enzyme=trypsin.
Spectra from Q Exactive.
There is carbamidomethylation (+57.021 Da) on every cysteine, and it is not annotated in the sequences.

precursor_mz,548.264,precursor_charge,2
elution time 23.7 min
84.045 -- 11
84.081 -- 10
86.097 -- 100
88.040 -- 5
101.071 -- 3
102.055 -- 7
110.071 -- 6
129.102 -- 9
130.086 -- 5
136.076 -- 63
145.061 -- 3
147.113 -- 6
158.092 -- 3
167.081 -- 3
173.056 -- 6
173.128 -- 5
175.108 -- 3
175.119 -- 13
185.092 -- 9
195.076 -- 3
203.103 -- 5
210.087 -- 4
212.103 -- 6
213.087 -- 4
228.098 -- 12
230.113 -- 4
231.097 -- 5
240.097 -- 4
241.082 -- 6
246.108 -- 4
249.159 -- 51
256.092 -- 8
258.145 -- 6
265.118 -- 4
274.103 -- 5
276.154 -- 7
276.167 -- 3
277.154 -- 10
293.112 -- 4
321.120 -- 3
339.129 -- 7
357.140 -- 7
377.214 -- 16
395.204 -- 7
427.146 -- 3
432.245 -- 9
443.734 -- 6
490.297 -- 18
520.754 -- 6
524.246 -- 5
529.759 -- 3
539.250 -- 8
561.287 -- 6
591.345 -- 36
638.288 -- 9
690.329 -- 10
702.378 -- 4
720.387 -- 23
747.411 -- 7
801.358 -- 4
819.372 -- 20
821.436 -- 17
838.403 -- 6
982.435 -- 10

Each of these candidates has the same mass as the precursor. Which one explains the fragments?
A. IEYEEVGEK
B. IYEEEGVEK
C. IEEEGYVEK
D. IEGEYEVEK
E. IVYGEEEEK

IYEEEGVEK, choice B.

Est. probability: 99%
Interpreted peaks:
84.045	Imm-E-H2O
84.081	Imm-K-NH3
86.097	Imm-L/I
102.055	Imm-E
129.102	y1-H2O+
130.086	y1-NH3+
136.076	Imm-Y
147.113	y1+
249.159	a2+
258.145	y2-H2O+
265.118	internal YE-CO
276.154	y2+
277.154	b2+
293.112	internal YE
432.245	y4+
561.287	y5+
690.329	y6+
801.358	y7-H2O+
819.372	y7+
982.435	y8+